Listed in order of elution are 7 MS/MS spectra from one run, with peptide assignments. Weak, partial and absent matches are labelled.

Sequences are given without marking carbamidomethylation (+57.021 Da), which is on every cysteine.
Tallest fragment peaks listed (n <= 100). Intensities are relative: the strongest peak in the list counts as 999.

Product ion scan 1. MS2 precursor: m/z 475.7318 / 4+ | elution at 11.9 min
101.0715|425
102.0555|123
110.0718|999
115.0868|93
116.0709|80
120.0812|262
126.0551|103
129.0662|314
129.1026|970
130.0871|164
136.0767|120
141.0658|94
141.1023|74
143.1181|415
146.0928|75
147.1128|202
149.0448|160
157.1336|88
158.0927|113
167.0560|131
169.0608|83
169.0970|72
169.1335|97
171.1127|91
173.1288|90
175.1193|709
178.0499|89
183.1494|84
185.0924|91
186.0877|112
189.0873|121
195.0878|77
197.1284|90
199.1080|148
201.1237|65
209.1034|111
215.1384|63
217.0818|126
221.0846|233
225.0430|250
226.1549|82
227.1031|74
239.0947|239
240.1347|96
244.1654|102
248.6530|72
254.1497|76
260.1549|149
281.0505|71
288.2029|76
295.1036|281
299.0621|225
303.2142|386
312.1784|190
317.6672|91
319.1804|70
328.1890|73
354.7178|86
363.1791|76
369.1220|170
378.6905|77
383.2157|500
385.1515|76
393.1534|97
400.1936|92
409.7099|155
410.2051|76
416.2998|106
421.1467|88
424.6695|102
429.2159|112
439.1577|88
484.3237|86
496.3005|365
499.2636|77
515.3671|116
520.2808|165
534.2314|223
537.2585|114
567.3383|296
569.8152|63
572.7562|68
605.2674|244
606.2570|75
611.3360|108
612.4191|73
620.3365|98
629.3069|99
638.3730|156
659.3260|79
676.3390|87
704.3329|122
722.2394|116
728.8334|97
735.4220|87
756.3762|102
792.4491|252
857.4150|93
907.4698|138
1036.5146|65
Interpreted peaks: a2 = 101.0715; Imm-E = 102.0555; Imm-H = 110.0718; b2 = 129.0662; y1-NH3 = 158.0927; y1 = 175.1193; PAA internal = 240.1347; y4++ = 248.6530; y2 = 312.1784; y3 = 383.2157; b5-NH3 = 410.2051; N(deam)GHE internal = 439.1577; y4 = 496.3005; y5 = 567.3383; y6 = 638.3730; y14-NH3++ = 728.8334; y7 = 735.4220; y8 = 792.4491; y9 = 907.4698; y10 = 1036.5146
First choice: AGQGLQN(deam)GHEDGPAALAHR
Reliability: 70%
Not ruled out: AGQ(deam)GLQNGHEDGPAALAHR, probability 15%; AGQGLQ(deam)NGHEDGPAALAHR, probability 10%
Protein: Junctional cadherin 5-associated protein (JCAD, Q9P266)
Observed mass: 1898.898 Da

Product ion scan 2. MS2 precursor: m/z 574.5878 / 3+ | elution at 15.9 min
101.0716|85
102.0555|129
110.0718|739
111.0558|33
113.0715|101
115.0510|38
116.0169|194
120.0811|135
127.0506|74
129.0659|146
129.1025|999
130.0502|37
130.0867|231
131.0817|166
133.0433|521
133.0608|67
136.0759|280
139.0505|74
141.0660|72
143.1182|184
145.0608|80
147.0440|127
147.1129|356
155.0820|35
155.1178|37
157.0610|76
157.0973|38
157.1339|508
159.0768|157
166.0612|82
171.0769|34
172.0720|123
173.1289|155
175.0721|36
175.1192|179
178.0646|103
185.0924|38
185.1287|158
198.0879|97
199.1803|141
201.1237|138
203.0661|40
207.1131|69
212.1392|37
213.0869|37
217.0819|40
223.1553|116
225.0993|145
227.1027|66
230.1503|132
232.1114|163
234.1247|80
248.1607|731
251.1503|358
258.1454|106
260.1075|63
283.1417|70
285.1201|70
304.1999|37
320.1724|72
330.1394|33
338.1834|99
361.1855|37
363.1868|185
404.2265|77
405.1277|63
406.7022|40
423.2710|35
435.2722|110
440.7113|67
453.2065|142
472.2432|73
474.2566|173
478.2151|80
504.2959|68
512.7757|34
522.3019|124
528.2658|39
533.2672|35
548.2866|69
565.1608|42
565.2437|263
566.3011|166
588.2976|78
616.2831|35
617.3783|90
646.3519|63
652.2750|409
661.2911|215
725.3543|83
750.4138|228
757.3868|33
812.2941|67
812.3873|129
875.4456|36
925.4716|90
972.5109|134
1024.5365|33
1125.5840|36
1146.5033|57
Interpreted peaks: Imm-H = 110.0718; y1-H2O = 129.1025; y1-NH3 = 130.0867; Imm-C(cam) = 133.0433; y1 = 147.1129; a2 = 157.1339; b2 = 185.1287; y2-H2O = 230.1503; y2 = 248.1607; LHS-H2O internal = 320.1724; LHS internal = 338.1834; y3 = 363.1868; SSDD internal = 405.1277; b4 = 435.2722; HSID internal = 453.2065; y4 = 478.2151; b5-H2O = 504.2959; b5 = 522.3019; y5 = 565.2437; b6-H2O = 617.3783; y6 = 652.2750; b7 = 750.4138
First choice: AILHSIDCCSSDDTK
Reliability: 99%
Backbone bonds with an ion: 10 of 14
Protein: Actin-related protein 8 (ACTR8, Q9H981)
Observed mass: 1720.742 Da
Residues whose order the peaks leave open: A1-I2, L3-H4, I6-D7

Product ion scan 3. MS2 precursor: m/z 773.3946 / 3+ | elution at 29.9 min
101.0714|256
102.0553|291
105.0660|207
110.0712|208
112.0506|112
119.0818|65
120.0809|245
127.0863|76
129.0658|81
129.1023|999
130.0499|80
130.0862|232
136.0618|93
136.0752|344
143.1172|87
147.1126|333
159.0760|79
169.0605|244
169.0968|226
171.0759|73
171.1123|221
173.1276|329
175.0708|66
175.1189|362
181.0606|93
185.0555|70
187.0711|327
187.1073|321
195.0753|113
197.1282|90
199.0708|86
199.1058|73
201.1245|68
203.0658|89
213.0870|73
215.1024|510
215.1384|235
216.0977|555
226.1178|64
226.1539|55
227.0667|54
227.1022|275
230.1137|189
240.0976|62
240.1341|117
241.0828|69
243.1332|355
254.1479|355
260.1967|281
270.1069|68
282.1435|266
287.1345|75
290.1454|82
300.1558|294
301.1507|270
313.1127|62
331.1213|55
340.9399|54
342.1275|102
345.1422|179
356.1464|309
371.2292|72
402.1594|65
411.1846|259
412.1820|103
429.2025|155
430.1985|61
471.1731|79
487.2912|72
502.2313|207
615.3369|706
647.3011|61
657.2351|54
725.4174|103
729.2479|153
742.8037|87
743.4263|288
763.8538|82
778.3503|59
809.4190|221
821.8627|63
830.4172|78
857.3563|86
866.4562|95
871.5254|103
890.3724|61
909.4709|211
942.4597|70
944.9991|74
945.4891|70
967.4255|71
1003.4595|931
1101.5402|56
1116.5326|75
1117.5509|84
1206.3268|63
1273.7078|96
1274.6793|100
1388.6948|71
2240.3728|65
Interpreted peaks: Imm-Q = 101.0714; Imm-E = 102.0553; y1-H2O = 129.1023; y1-NH3 = 130.0862; y1 = 147.1126; a2 = 187.1073; b2 = 215.1024; y2 = 260.1967; SQA internal = 287.1345; TQD internal = 345.1422; PEE internal = 356.1464; y3-H2O = 371.2292; DSQA internal = 402.1594; b4-H2O = 412.1820; b4 = 430.1985; y5 = 615.3369; y6-H2O = 725.4174; y6 = 743.4263; y14++ = 809.4190; y7 = 871.5254; y16++ = 909.4709; y17++ = 944.9991; y20-NH3++ = 1101.5402; y11 = 1273.7078
First choice: VDSQASITQDSDSIKKPEEIK
Reliability: 99%
Backbone bonds with an ion: 10 of 20
Protein: Nipped-B-like protein (NIPBL, Q6KC79)
Observed mass: 2317.162 Da
Residues whose order the peaks leave open: V1-D2, S3-Q4, S6-I7, T8-D10, S11-I14, P17-E19

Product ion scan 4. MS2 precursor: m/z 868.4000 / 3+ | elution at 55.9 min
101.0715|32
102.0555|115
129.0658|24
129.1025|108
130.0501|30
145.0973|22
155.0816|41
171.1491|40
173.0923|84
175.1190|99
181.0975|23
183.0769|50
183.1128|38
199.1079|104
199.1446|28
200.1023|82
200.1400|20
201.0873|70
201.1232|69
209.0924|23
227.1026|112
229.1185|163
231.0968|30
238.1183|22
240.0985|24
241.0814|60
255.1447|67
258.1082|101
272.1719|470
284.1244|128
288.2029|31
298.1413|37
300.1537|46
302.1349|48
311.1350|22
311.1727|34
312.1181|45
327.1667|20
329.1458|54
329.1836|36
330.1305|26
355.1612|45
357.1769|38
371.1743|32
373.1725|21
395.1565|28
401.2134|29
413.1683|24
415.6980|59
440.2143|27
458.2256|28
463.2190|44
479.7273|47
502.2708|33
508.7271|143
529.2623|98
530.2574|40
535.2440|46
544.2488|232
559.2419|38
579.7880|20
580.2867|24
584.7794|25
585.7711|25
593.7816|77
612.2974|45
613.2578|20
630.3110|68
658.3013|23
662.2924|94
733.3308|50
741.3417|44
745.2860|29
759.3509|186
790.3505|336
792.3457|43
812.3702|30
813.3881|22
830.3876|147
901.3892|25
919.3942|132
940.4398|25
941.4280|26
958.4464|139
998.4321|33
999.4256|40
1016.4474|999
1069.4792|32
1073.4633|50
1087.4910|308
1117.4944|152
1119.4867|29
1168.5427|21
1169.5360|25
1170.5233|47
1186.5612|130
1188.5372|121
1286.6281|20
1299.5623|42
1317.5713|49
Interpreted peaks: Imm-Q = 101.0715; Imm-E = 102.0555; GA internal = 129.0658; AT-CO internal = 145.0973; AT-H2O internal = 155.0816; VV-CO internal = 171.1491; AT internal = 173.0923; y1 = 175.1190; TP-H2O internal = 181.0975; AE-H2O internal = 183.0769; b2-NH3 = 183.1128; TP internal = 199.1079; VV internal = 199.1446; AQ internal = 200.1023; b2 = 200.1400; AE internal = 201.0873; EV-CO internal = 201.1232; PE-H2O internal = 209.0924; PE internal = 227.1026; EV internal = 229.1185; TE internal = 231.0968; QE-H2O internal = 240.0985; y2-NH3 = 255.1447; QE internal = 258.1082; y2 = 272.1719; PEG internal = 284.1244; VEA internal = 300.1537; EAT internal = 302.1349; EAQ-H2O internal = 311.1350; b3-H2O = 311.1727; AEE-H2O internal = 312.1181; EAQ internal = 329.1458; b3 = 329.1836; AEE internal = 330.1305; PEGA internal = 355.1612; QEV internal = 357.1769; b7-H2O++ = 371.1743; ATEA internal = 373.1725; y3 = 401.2134; b8++ = 415.6980; b4-H2O = 440.2143; b4 = 458.2256; b9++ = 479.7273; y9++ = 508.7271; b5 = 529.2623; b10-H2O++ = 535.2440; b10++ = 544.2488; b11-H2O++ = 584.7794; b11++ = 593.7816; b6-H2O = 612.2974; b6 = 630.3110; y5 = 662.2924; y6 = 733.3308; b7-H2O = 741.3417; b7 = 759.3509; y7 = 790.3505; b8 = 830.3876; y8-H2O = 901.3892; y8 = 919.3942; b9-H2O = 940.4398; b9-NH3 = 941.4280; b9 = 958.4464; y9-H2O = 998.4321; y9-NH3 = 999.4256; y9 = 1016.4474; b10-H2O = 1069.4792; b10 = 1087.4910; y10 = 1117.4944; b11-H2O = 1168.5427; b11-NH3 = 1169.5360; y11-H2O = 1170.5233; b11 = 1186.5612; y11 = 1188.5372; y12-H2O = 1299.5623; y12 = 1317.5713
First choice: KAEEATEAQEVVEATPEGACTEPR as its M+1 isotope
Reliability: 90%
Backbone bonds with an ion: 21 of 23
Protein: Surfeit locus protein 6 (SURF6, O75683)
Observed mass: 2602.178 Da (M+1 peak)
Residues whose order the peaks leave open: K1-A2, C20-T21

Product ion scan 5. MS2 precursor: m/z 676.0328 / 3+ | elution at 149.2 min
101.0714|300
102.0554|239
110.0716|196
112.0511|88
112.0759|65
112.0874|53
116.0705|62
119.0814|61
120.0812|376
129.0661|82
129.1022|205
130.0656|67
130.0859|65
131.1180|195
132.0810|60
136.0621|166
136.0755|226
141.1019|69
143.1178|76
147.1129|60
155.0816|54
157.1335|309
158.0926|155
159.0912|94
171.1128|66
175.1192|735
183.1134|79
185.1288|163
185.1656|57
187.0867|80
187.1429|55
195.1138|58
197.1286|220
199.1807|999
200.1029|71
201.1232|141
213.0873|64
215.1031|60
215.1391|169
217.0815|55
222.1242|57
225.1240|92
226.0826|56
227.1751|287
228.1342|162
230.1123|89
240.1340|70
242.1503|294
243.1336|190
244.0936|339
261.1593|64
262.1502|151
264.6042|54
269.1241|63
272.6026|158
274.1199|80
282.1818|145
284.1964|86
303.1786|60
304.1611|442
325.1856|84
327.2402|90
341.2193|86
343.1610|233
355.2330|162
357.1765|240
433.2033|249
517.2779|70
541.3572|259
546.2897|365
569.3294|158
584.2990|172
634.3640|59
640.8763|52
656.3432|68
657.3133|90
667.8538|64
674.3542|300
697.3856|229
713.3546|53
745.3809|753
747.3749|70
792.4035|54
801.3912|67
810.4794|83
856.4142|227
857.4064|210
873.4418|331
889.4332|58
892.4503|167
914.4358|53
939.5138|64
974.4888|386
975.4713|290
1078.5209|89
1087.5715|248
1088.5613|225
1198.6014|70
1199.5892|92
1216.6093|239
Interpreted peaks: Imm-Q = 101.0714; Imm-E = 102.0554; Imm-R-NH3 = 112.0874; GA internal = 129.0661; IG-CO internal = 143.1178; y1-NH3 = 158.0926; IG internal = 171.1128; y1 = 175.1192; LT-CO internal = 187.1429; LT-H2O internal = 197.1286; a2 = 199.1807; QA internal = 200.1029; VD internal = 215.1031; LT internal = 215.1391; b2 = 227.1751; GAV internal = 228.1342; TQ internal = 230.1123; QI internal = 242.1503; IQ(deam) internal = 243.1336; DQ internal = 244.0936; b3 = 284.1964; y2 = 304.1611; a4 = 327.2402; IGAV internal = 341.2193; VDQ internal = 343.1610; b4 = 355.2330; DQI internal = 357.1765; y3 = 433.2033; y4 = 546.2897; b6 = 569.3294; y5-NH3 = 657.3133; b7 = 697.3856; y6 = 745.3809; b8 = 810.4794; y7-NH3 = 856.4142; y7 = 873.4418; b9 = 939.5138; y8 = 974.4888; y9 = 1087.5715; y10-H2O = 1198.6014; y10-NH3 = 1199.5892; y10 = 1216.6093
First choice: IIGAVDQIQ(deam)LTQAQLEER
Reliability: 99%
Backbone bonds with an ion: 14 of 17
Protein: Caveolae-associated protein 1 (CAVIN1, Q6NZI2)
Observed mass: 2025.077 Da
Residues whose order the peaks leave open: V5-D6, A13-Q14

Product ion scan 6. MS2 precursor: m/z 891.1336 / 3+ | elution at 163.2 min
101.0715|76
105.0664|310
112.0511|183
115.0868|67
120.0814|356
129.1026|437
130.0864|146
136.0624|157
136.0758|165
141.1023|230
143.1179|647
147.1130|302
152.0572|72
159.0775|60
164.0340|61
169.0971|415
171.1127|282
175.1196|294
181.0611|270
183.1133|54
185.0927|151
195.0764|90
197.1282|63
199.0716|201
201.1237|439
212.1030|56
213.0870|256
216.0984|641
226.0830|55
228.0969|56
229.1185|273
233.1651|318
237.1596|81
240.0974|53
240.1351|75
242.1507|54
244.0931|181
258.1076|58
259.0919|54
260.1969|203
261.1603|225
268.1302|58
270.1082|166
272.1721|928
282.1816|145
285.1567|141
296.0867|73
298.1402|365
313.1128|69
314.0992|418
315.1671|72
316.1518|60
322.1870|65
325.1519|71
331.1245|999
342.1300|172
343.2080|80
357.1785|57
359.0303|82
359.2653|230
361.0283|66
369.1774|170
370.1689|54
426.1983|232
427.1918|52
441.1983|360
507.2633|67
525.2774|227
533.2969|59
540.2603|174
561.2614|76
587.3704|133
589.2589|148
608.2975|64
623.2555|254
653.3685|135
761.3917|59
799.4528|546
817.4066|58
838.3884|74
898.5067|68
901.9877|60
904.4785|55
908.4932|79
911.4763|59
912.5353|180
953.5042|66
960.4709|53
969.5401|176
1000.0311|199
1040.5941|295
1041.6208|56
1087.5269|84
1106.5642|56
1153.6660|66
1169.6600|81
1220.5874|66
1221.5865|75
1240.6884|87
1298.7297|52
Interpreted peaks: Imm-Q = 101.0715; y1-H2O = 129.1026; y1-NH3 = 130.0864; Imm-Y = 136.0758; y1 = 147.1130; b2-NH3 = 199.0716; b2 = 216.0984; AAP internal = 240.1351; y2 = 260.1969; PAE internal = 298.1402; b3-H2O = 313.1128; b3-NH3 = 314.0992; DLS internal = 316.1518; b3 = 331.1245; PDE internal = 342.1300; QDL internal = 357.1785; y3 = 359.2653; APAE internal = 369.1774; b4-H2O = 426.1983; PDEV internal = 441.1983; y5 = 587.3704; PAEQY internal = 589.2589; y7 = 799.4528; y8 = 912.5353; y17++ = 1000.0311; y10 = 1169.6600
First choice: SQDLSAAPAEQYLQEKLPDEVVLK
Reliability: 90%
Backbone bonds with an ion: 10 of 23
Protein: F-box only protein 11 (FBXO11, Q86XK2)
Observed mass: 2670.379 Da
Residues whose order the peaks leave open: S1-Q2, L4-A7, P8-Q14, E15-K16, P18-D19, E20-V21

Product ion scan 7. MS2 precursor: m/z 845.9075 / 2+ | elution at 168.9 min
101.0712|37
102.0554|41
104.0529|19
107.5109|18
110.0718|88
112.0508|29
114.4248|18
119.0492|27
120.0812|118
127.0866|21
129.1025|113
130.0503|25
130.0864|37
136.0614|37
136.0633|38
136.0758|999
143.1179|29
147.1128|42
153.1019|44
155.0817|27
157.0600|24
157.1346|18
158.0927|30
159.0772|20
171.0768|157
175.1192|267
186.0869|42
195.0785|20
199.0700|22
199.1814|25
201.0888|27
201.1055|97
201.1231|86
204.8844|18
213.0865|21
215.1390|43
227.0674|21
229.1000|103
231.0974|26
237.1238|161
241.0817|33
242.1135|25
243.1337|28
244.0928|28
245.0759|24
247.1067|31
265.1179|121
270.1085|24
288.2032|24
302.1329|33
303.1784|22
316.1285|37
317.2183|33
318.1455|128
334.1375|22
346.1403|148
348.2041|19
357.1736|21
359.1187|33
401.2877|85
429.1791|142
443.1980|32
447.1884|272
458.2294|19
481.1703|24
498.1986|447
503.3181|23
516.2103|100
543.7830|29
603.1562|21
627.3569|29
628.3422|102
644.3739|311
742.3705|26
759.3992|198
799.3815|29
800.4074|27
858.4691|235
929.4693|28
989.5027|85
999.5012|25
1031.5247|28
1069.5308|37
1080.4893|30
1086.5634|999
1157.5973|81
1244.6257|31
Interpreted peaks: Imm-Q = 101.0712; Imm-E = 102.0554; Imm-M = 104.0529; Imm-Y = 136.0758; a2 = 155.0817; y1-NH3 = 158.0927; SA internal = 159.0772; y1 = 175.1192; PM-CO internal = 201.1055; EL-CO internal = 215.1390; PM internal = 229.1000; YT-CO internal = 237.1238; EL internal = 243.1337; NE internal = 244.0928; YT-H2O internal = 247.1067; YT internal = 265.1179; y2 = 288.2032; a3 = 318.1455; b3 = 346.1403; DNE internal = 359.1187; y3 = 401.2877; b4-H2O = 429.1791; PMVD internal = 443.1980; b4 = 447.1884; b5-H2O = 516.2103; y9++ = 543.7830; y5 = 644.3739; y6-NH3 = 742.3705; y6 = 759.3992; y7 = 858.4691; y8 = 989.5027; y9-NH3 = 1069.5308; y9 = 1086.5634; y10 = 1157.5973; y11 = 1244.6257
First choice: (pyro)-QAYTSAPMVDNELLR
Reliability: 99%
Backbone bonds with an ion: 11 of 14
Protein: Zinc finger CCCH domain-containing protein 13 (ZC3H13, Q5T200)
Observed mass: 1689.800 Da
Residues whose order the peaks leave open: Q1-Y3, N11-E12

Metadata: The sample was taken from Homo sapiens. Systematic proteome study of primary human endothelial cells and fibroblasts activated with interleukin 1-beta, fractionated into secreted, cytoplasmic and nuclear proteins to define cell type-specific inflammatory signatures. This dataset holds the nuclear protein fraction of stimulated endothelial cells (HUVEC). Sample conditions: strain: HUVEC (primary human umbilical vein endothelial cells); material: endothelial cells; treatment: interleukin 1-beta; extract: nuclear protein fraction; method: label-free DDA, Q Exactive. Proteins were digested with trypsin. Precursor fragmentation: HCD.